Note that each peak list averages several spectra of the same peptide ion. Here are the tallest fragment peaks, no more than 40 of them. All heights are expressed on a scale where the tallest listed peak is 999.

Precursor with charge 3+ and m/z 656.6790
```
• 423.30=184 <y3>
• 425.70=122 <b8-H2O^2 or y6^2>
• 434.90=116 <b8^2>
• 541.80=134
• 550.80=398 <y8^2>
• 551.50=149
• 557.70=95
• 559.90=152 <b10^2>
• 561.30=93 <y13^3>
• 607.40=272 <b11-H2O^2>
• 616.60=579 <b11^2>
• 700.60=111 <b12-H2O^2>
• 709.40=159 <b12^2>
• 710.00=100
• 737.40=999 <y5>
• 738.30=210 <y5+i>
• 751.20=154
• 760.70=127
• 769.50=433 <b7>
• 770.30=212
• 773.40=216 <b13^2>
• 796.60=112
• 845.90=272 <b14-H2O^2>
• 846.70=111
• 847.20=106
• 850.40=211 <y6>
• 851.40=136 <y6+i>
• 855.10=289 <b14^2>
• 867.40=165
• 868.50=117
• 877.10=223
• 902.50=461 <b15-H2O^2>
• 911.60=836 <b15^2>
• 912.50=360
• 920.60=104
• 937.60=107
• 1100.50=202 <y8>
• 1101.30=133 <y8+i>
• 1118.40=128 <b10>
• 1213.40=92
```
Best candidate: EGTRPDIVSYLWQYIK
Match confidence: 0.99
Could also be: none found
Chemical formula: C92H138N22O26 | Intensity explained: 73% | Bond coverage: 9 of 15 | Protein match: SWI/SNF and RSC complexes subunit ssr3 (ssr3, Q9P7S3) | Organism: Schizosaccharomyces pombe | Stretches of unproven order: E1-T3, R4-I7, S9-Y10

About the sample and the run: Source species: Schizosaccharomyces pombe. Peptides were fragmented with CID. Expect fragment mass errors of up to 0.5 m/z.